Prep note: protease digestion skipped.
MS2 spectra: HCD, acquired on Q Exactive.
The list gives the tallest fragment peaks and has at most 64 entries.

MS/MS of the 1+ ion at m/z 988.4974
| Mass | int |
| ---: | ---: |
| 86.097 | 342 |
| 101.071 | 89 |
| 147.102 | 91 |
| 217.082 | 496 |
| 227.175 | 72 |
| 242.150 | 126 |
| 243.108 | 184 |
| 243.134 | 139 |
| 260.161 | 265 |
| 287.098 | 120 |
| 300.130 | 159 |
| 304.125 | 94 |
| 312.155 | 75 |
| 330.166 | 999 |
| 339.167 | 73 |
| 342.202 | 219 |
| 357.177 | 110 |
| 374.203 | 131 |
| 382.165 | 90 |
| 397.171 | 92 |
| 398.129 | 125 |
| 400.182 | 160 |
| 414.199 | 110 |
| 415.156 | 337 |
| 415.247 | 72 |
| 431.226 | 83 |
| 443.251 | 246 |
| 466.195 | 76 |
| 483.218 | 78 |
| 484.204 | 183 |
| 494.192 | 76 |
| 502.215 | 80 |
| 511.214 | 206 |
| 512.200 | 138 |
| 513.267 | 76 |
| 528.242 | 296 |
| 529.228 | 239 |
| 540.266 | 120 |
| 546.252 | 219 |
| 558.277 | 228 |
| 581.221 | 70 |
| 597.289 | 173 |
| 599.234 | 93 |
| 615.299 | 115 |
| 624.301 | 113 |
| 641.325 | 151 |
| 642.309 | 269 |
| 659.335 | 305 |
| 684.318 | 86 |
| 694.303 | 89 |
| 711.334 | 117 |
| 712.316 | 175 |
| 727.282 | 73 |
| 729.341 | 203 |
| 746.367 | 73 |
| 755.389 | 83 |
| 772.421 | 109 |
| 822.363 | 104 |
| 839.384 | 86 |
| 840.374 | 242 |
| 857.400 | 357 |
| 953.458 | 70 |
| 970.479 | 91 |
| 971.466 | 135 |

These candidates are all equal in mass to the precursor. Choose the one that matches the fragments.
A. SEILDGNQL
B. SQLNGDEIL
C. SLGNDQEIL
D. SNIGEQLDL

A: SEILDGNQL. b and y ions that find a matching peak: 13 for A, 1 for B, 1 for C and 1 for D.

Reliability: near certain, 99%
Matched peaks:
| m/z | ion |
|---|---|
| 86.097 | immonium L/I |
| 101.071 | immonium Q |
| 217.082 | b_2 |
| 227.175 | internal IL |
| 242.150 | y_2-H2O |
| 243.108 | internal NQ |
| 243.134 | internal EI |
| 260.161 | y_2 |
| 287.098 | internal DGN |
| 300.130 | internal GNQ |
| 330.166 | b_3 |
| 342.202 | internal ILD |
| 374.203 | y_3 |
| 400.182 | internal LDGN |
| 414.199 | y_4-NH3 |
| 415.156 | internal DGNQ |
| 431.226 | y_4 |
| 443.251 | b_4 |
| 528.242 | y_5-H2O |
| 529.228 | y_5-NH3 |
| 540.266 | b_5-H2O |
| 546.252 | y_5 |
| 558.277 | b_5 |
| 597.289 | b_6-H2O |
| 615.299 | b_6 |
| 641.325 | y_6-H2O |
| 642.309 | y_6-NH3 |
| 659.335 | y_6 |
| 711.334 | b_7-H2O |
| 712.316 | b_7-NH3 |
| 729.341 | b_7 |
| 755.389 | y_7-NH3 |
| 772.421 | y_7 |
| 839.384 | b_8-H2O |
| 840.374 | b_8-NH3 |
| 857.400 | b_8 |
| 970.479 | p-H2O |
| 971.466 | p-NH3 |